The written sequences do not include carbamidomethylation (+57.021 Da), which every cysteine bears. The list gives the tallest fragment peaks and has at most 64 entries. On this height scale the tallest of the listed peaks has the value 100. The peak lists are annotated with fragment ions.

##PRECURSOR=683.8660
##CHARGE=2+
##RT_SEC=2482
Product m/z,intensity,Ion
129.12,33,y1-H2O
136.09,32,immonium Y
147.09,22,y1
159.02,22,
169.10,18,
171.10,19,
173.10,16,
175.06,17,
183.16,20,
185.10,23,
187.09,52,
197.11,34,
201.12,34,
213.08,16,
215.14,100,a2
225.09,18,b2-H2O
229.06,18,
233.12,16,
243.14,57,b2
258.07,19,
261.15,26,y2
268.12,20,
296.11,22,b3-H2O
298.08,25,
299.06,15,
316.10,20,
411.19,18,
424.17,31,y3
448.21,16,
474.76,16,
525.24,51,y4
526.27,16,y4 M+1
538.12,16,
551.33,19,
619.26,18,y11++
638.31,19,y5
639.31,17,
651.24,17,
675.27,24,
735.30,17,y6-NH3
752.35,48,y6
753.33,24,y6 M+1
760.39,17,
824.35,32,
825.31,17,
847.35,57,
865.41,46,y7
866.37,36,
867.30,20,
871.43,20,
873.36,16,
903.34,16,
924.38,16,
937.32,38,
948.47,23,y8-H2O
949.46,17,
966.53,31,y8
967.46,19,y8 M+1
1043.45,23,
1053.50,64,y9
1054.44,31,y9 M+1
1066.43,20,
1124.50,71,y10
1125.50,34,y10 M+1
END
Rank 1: ELASTLNLTYNK
Assignment confidence: very strong
Close rivals: none
Modified residues: none | Chemical formula: C60H99N15O21 | Intensity explained: 49% | Residues whose order the peaks leave open: none

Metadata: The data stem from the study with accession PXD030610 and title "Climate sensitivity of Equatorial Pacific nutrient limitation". Sample details: organism: marine plankton community; material: filtered near-surface seawater particles. Digested with trypsin. Spectra were acquired on Orbitrap Fusion. The fragment scans are low resolution (about ±0.5 m/z).